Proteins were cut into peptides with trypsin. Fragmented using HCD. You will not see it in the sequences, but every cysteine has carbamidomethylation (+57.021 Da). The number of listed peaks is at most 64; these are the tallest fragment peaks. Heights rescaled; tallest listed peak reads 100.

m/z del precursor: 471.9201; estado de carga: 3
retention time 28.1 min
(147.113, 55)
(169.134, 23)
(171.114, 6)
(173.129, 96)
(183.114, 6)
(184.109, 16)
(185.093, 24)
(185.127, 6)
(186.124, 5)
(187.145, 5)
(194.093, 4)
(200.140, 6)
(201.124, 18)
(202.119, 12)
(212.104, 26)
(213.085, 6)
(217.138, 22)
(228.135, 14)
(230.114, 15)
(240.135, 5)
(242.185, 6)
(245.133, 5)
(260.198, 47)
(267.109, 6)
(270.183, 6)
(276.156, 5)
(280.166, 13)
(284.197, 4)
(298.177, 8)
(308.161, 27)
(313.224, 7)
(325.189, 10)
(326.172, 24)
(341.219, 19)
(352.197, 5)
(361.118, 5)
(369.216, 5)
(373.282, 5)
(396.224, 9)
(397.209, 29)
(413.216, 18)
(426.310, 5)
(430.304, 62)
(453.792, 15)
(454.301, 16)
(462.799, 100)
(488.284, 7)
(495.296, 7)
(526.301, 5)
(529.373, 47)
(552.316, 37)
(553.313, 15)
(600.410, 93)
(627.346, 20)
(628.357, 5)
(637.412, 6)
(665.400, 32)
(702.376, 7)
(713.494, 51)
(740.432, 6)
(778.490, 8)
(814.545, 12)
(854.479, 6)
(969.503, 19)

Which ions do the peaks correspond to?
y1 +K (147.113) | y2 +E (276.156) | y3 +H (413.216) | y4 +I (526.301) | y5 +T (627.346) | y6 +I (740.432) | y7 +N (854.479) | y8 +D (969.503) | b2 +SI (201.124) | b2-H2O (183.114) | a2 (173.129) | TIH internal (352.197) | MDN internal (361.118)

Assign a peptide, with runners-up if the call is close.
1. SILMDNITIHEK: 0.99

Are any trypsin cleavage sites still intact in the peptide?
It has none.

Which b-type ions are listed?
b2.

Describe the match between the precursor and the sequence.
Compared with the calculated m/z (471.9184), the error amounts to +3.6 ppm.

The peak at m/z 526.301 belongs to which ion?
m/z 526.301 = y4; the last 4 residues (IHEK), charge 1+.